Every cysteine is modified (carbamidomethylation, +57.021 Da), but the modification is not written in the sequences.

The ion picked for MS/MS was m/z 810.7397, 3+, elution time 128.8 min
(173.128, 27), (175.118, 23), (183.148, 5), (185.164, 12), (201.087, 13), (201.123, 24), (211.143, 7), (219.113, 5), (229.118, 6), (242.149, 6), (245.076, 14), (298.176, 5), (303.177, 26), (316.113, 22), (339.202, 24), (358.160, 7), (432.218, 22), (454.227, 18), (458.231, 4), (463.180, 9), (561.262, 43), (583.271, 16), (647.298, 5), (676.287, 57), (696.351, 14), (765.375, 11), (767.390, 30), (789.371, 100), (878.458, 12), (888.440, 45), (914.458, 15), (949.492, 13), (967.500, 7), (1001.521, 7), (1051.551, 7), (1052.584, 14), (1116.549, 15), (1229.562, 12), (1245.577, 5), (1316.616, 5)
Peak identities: 175.12: y1 +R, 303.18: y3 +GA, 432.22: y4 +E, 561.26: y5 +E, 676.29: y6 +D, 789.37: y7 +L, 888.44: y8 +V, 1001.52: y9 +L, 1116.55: y10 +D, 1316.62: y12 +AE, 201.12: b2 +SL, 298.18: b3 +P, 967.50: b9, 765.38: b7-H2O, 878.46: b8-H2O, 949.49: b9-H2O, 173.13: a2, 183.15: internal-LP-CO, 201.09: internal-AE, 211.14: internal-LP, 219.11: internal-AF, 229.12: internal-DL, 242.15: internal-LQ, 245.08: internal-DE, 316.11: internal-AED, 339.20: internal-PLQ, 358.16: internal-DEL, 454.23: internal-PLQD, 463.18: internal-FAED, 583.27: internal-PLQDE, 696.35: internal-PLQDEL
Match: SLPLQDELAFAEDLVLDEEGAR (prob. 0.99)
Modified residues: none | Calculated mass: 2429.1962 Da | Precursor mass error: +0.4 ppm | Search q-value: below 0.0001 | Source protein: Steroid hormone receptor ERR1 (ESRRA, P11474) | Location: 277-298 | Organism: Homo sapiens | Precursor neutral mass: 2429.197 Da | Order not fixed by the main ion series: S1-L2, L4-A9, A11-E12, G20-A21

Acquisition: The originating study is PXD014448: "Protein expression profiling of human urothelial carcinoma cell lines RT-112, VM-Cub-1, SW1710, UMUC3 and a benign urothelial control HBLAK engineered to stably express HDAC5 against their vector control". Material from Homo sapiens was analysed. Sample conditions: strain: VM-CUB-1; material: cultured cells; genotype: empty vector control; health: urothelial carcinoma; medium: DMEM GlutaMAX with 10% fetal calf serum. Cleavage enzyme: trypsin. Instrument: Q Exactive (fragmentation by HCD).